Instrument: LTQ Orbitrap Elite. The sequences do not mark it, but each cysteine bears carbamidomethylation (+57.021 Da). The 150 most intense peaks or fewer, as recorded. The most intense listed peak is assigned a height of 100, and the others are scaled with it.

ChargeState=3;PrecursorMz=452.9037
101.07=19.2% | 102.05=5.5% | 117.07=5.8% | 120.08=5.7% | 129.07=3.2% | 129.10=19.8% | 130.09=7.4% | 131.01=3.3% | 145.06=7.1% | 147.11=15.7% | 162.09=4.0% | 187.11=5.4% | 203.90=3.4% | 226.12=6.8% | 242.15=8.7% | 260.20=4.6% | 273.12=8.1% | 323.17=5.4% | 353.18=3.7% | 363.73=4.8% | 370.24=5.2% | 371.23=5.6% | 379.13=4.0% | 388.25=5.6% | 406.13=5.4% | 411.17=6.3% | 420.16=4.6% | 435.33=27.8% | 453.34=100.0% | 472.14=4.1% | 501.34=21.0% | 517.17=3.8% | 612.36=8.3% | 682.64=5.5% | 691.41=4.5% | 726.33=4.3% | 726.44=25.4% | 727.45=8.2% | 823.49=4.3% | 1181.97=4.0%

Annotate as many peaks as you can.
y(1) (147.11), y(2) (260.20), y(3) (388.25), y(4) (501.34), y(6) (726.44), y(6)^2 (363.73), y(7) (823.49), b(2) (145.06), b(3) (273.12), b(4) (420.16), y(1)-18 (129.10), y(1)-17 (130.09), y(3)-18 (370.24), y(3)-17 (371.23), y(5)-17 (612.36), b(5)-17 (517.17), a(2) (117.07), internal-PQ (226.12), internal-QI (242.15), internal-PPQ (323.17), immonium Q (101.07), y(6) M+1 (727.45)

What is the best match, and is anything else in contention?
SGQM(ox)NPPQIQLK
Certainty: 99%

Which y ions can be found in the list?
y1, y2, y3, y4, y6 and y7.

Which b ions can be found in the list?
b2, b3 and b4.